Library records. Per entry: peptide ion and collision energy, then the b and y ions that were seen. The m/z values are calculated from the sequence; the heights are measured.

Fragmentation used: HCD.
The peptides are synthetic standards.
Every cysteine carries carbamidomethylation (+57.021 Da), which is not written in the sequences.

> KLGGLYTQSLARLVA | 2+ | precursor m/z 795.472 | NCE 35
189.123 71 y(2)
242.186 391 b(2)
299.208 191 b(3)
356.229 110 b(4)
458.309 192 y(4)
469.313 353 b(5)
474.761 20 b(9)++
529.346 287 y(5)
566.822 18 b(11)++
632.377 196 b(6)
642.430 194 y(6)
644.872 357 b(12)++
701.414 200 b(13)++
729.462 541 y(7)
733.424 88 b(7)
750.948 239 b(14)++
857.520 462 y(8)
861.483 55 b(8)
948.515 46 b(9)
958.568 990 y(9)
1061.599 41 b(10)
1121.631 999 y(10)
1132.636 74 b(11)
1234.715 140 y(11)
1291.737 132 y(12)
1348.758 294 y(13)
1461.842 14 y(14)

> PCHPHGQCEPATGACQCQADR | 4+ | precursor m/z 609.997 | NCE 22
175.119 59 y(1)
245.124 27 y(4)++
258.091 10 b(2)
290.146 152 y(2)
325.140 121 y(5)++
361.183 202 y(3)
368.476 16 b(9)+++
389.169 138 y(6)++
400.827 42 b(10)+++
424.506 21 b(11)+++
458.189 68 b(12)+++
469.184 439 y(7)++
477.196 91 b(13)+++
489.242 273 y(4)
500.875 288 b(14)+++
504.703 103 y(8)++
533.214 107 y(9)++
552.211 154 b(9)++
554.219 101 b(15)+++
583.737 82 y(10)++
596.905 132 b(16)+++
600.737 17 b(10)++
636.256 346 b(11)++
649.261 541 y(17)+++
649.272 541 y(5)
667.782 20 y(12)++
686.780 251 b(12)++
692.935 73 b(18)+++
715.290 597 b(13)++
716.614 97 b(19)+++
750.809 999 b(14)++
754.956 33 b(20)+++
777.331 418 y(6)
830.824 248 b(15)++
894.854 130 b(16)++
937.361 232 y(7)
974.869 25 b(17)++
1008.399 31 y(8)
1065.420 49 y(9)
1166.468 16 y(10)

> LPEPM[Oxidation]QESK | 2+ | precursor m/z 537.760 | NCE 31
147.113 170 y(1)
211.144 127 b(2)
234.145 114 y(2)
340.187 130 b(3)
363.187 39 y(3)
368.171 90 y(6)++
481.218 999 y(8)++
735.334 567 y(6)
841.376 52 b(7)
864.377 167 y(7)
961.430 164 y(8)

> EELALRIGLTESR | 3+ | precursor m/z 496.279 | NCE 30
175.119 87 y(1)
246.624 26 y(4)++
259.092 85 b(2)
262.151 181 y(2)
372.177 12 b(3)
391.194 55 y(3)
466.270 229 y(8)++
492.241 156 y(4)
522.812 610 y(9)++
558.330 999 y(10)++
605.325 60 y(5)
614.872 686 y(11)++
662.347 110 y(6)
679.394 74 y(12)++
775.431 50 y(7)

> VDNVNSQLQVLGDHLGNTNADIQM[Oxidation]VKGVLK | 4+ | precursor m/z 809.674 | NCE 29
147.113 117 y(1)
215.103 328 b(2)
260.197 89 y(2)
329.146 999 b(3)
395.746 14 y(7)++
416.287 111 y(4)
428.214 246 b(4)
459.776 25 y(8)++
516.318 145 y(9)++
542.257 76 b(5)
544.382 62 y(5)
573.831 31 y(10)++
609.350 28 y(11)++
618.668 36 y(17)+++
629.289 34 b(6)
643.450 56 y(6)
666.371 26 y(12)++
676.018 47 y(19)+++
713.712 91 y(20)+++
716.895 34 y(13)++
746.735 84 y(21)+++
757.348 29 b(7)
773.917 18 y(14)++
789.421 116 y(22)+++
802.427 102 y(15)++
827.116 129 y(23)+++
858.969 33 y(16)++
869.802 72 y(24)+++
898.813 180 y(25)+++
918.544 89 y(8)
927.499 79 y(17)++
936.827 301 y(26)+++
940.803 46 b(26)+++
969.850 51 y(27)+++
985.012 25 y(18)++
998.490 29 b(9)
1013.523 202 y(19)++
1031.628 33 y(9)
1046.207 19 y(29)+++
1070.065 194 y(20)++
1097.559 20 b(10)
1119.599 135 y(21)++
1146.655 35 y(10)
1183.628 103 y(22)++
1217.692 18 y(11)
1240.171 68 y(23)++

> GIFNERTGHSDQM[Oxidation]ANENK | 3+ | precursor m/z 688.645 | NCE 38
147.113 545 y(1)
171.113 439 b(2)
261.156 999 y(2)
318.181 57 b(3)
390.198 182 y(3)
504.241 328 y(4)
506.752 210 b(9)++
550.268 136 b(10)++
575.278 420 y(5)
595.249 38 y(10)++
607.781 517 b(11)++
671.810 767 b(12)++
717.368 142 b(6)
722.314 205 y(6)
745.328 327 b(13)++
752.334 94 y(13)++
780.847 129 b(14)++
816.855 54 y(14)++
818.416 120 b(7)
837.868 97 b(15)++
850.372 88 y(7)
873.877 95 y(15)++
875.437 424 b(8)
902.389 54 b(16)++
947.411 204 y(16)++
965.399 53 y(8)
1012.496 403 b(9)
1052.431 141 y(9)
1099.528 54 b(10)
1214.555 289 b(11)
1342.613 48 b(12)

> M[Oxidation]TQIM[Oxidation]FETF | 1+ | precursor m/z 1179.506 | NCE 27
166.086 16 y(1)
249.090 220 b(2)
377.149 786 b(3)
396.177 36 y(3)
490.233 999 b(4)
543.245 77 y(4)
637.268 806 b(5)
690.280 282 y(5)
784.337 349 b(6)
803.364 182 y(6)
913.379 471 b(7)
931.423 53 y(7)
1014.427 188 b(8)